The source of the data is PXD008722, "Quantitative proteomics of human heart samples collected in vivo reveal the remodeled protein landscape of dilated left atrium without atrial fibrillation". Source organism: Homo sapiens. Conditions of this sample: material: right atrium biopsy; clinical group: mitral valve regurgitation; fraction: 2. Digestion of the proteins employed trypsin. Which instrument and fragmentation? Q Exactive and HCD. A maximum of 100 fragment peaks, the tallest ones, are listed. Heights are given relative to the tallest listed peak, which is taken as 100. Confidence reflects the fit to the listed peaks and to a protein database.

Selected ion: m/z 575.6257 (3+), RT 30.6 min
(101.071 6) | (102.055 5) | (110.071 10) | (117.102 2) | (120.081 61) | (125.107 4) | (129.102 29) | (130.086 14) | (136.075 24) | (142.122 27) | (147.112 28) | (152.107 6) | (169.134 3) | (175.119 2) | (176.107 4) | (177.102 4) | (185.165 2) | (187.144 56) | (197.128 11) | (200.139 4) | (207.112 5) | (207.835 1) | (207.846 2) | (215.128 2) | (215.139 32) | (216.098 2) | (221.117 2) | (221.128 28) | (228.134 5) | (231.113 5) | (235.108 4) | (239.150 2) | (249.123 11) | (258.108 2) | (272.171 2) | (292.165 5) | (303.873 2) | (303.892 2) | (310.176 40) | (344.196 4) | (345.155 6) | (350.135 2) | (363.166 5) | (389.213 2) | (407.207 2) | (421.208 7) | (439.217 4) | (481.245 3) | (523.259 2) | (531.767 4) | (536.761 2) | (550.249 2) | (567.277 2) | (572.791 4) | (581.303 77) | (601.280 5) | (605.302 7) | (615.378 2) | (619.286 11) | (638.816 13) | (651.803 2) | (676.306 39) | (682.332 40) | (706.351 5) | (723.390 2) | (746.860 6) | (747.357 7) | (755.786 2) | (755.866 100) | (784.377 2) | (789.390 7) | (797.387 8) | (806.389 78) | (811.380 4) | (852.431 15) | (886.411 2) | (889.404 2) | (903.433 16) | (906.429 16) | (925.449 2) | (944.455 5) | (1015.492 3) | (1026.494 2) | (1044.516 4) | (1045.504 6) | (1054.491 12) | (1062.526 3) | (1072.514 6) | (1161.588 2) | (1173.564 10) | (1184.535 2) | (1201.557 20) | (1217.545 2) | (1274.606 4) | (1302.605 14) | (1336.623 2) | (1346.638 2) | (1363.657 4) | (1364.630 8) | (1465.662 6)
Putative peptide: ITFSDVRPNQQEYK (prob. 99%)
Mods: none; Formula: C76H117N21O25; Calculated mass: 1723.8529 Da; Share of listed intensity explained: 70%; Cleavages seen: 11 of 13; Taxon: Homo sapiens; Neutral mass: 1723.855 Da; Order not fixed by the main ion series: P8-Q10
Assignments:
101.071  imm. Q
102.055  imm. E
120.081  imm. F
129.102  y1-H2O
130.086  y1-NH3
136.075  imm. Y
147.112  y1
187.144  a2
197.128  b2-H2O
207.112  int(FS-CO)
215.139  b2
221.128  int(TF-CO)
231.113  int(TF-H2O)
235.108  int(FS)
249.123  int(TF)
258.108  int(QE)
292.165  y2-H2O
310.176  y2
344.196  b3-H2O
350.135  int(FSD)
421.208  y3-H2O
439.217  y3
523.259  y8-NH3++
531.767  y8++
550.249  y4-NH3
567.277  y4
572.791  y9-NH3++
581.303  y9++
638.816  y10++
682.332  y11++
746.860  y12-H2O++
747.357  y12-NH3++
755.866  y12++
797.387  y13-H2O++
806.389  y13++
889.404  y7-NH3
906.429  y7
1044.516  y8-H2O
1045.504  y8-NH3
1062.526  y8
1161.588  y9
1346.638  y11-NH3
1363.657  y11